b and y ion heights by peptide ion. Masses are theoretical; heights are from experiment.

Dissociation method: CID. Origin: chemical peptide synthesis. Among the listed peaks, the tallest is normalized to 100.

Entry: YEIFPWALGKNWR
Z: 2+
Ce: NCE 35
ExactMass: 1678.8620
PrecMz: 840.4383
293.113:20.0 (b2)
361.198:2.0 (y2)
406.197:13.0 (b3)
475.241:6.0 (y3)
515.783:4.0 (y8++)
553.266:5.0 (b4)
564.309:38.0 (y9++)
603.336:3.0 (y4)
637.843:37.0 (y10++)
650.318:2.0 (b5)
660.358:25.0 (y5)
694.385:25.0 (y11++)
758.907:4.0 (y12++)
773.442:18.0 (y6)
844.479:8.0 (y7)
907.435:5.0 (b7)
1020.519:5.0 (b8)
1030.558:8.0 (y8)
1077.540:1.0 (b9)
1127.611:100.0 (y9)
1274.679:12.0 (y10)
1387.763:4.0 (y11)
1505.758:2.0 (b12)
$$$$

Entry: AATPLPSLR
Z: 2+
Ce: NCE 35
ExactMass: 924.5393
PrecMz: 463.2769
244.129:3.0 (b3)
341.716:3.0 (y6++)
392.240:6.0 (y7++)
454.266:100.0 (b5)
682.425:6.0 (y6)
$$$$

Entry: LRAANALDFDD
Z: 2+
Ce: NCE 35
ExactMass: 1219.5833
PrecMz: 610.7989
249.072:27.0 (y2)
263.658:28.0 (b5++)
270.192:6.0 (b2)
299.177:2.0 (b6++)
341.230:2.0 (b3)
355.719:8.0 (b7++)
396.140:24.0 (y3)
412.267:9.0 (b4)
413.233:14.0 (b8++)
486.767:11.0 (b9++)
511.167:34.0 (y4)
526.310:18.0 (b5)
544.280:82.0 (b10++)
554.257:9.0 (y10++)
597.347:19.0 (b6)
624.251:9.0 (y5)
695.288:11.0 (y6)
710.431:100.0 (b7)
809.331:14.0 (y7)
825.458:85.0 (b8)
880.368:2.0 (y8)
951.405:7.0 (y9)
972.526:53.0 (b9)
1087.553:3.0 (b10)
$$$$

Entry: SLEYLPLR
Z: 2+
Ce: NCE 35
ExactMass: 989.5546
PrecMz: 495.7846
175.119:5.0 (y1)
201.123:36.0 (b2)
288.203:4.0 (y2)
330.166:36.0 (b3)
331.205:6.0 (y5++)
385.256:90.0 (y3)
395.727:18.0 (y6++)
452.269:4.0 (y7++)
606.313:47.0 (b5)
661.403:87.0 (y5)
703.366:2.0 (b6)
790.446:100.0 (y6)
816.450:2.0 (b7)
903.530:1.0 (y7)
$$$$

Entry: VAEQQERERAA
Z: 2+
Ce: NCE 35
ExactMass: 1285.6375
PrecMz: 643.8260
300.155:10.6 (b3)
317.193:34.0 (y3)
421.212:10.6 (b7++)
428.214:4.3 (b4)
446.236:27.7 (y4)
485.733:57.5 (b8++)
494.252:100.0 (y8++)
556.273:19.2 (b5)
563.784:87.3 (b9++)
594.292:14.9 (y10++)
599.302:40.4 (b10++)
602.337:78.7 (y5)
685.315:4.3 (b6)
841.416:19.2 (b7)
859.438:6.4 (y7)
970.459:46.8 (b8)
987.497:19.2 (y8)
$$$$

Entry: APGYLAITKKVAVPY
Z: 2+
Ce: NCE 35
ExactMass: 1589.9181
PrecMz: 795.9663
279.134:37.0 (y2)
378.202:2.0 (y3)
389.182:3.0 (b4)
502.266:7.0 (b5)
545.337:2.0 (y10++)
571.850:3.0 (b11++)
573.303:6.0 (b6)
601.879:1.0 (y11++)
607.369:3.0 (b12++)
656.903:72.0 (b13++)
676.403:3.0 (y6)
683.411:2.0 (y12++)
686.387:8.0 (b7)
705.429:10.0 (b14++)
711.921:4.0 (y13++)
760.448:3.0 (y14++)
787.435:6.0 (b8)
905.545:6.0 (y8)
915.530:3.0 (b9)
1018.630:4.0 (y9)
1043.625:2.0 (b10)
1089.667:4.0 (y10)
1142.693:7.0 (b11)
1202.751:2.0 (y11)
1213.730:8.0 (b12)
1312.799:100.0 (b13)
$$$$

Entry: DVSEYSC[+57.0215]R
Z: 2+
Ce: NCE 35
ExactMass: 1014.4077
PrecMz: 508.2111
215.103:27.0 (b2)
302.135:6.0 (b3)
335.150:5.0 (y2)
401.163:28.0 (y6++)
422.182:23.0 (y3)
431.177:9.0 (b4)
450.698:2.0 (y7++)
585.245:38.0 (y4)
594.241:10.0 (b5)
681.273:3.0 (b6)
714.288:15.0 (y5)
801.320:100.0 (y6)
841.303:1.0 (b7)
$$$$

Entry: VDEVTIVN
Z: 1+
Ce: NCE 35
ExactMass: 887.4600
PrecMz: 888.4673
344.145:27.6 (b3)
345.213:10.3 (y3)
443.214:10.3 (b4)
446.261:24.1 (y4)
544.261:27.6 (b5)
545.329:34.5 (y5)
657.345:100.0 (b6)
674.372:6.9 (y6)
756.414:82.8 (b7)
789.399:24.1 (y7)
$$$$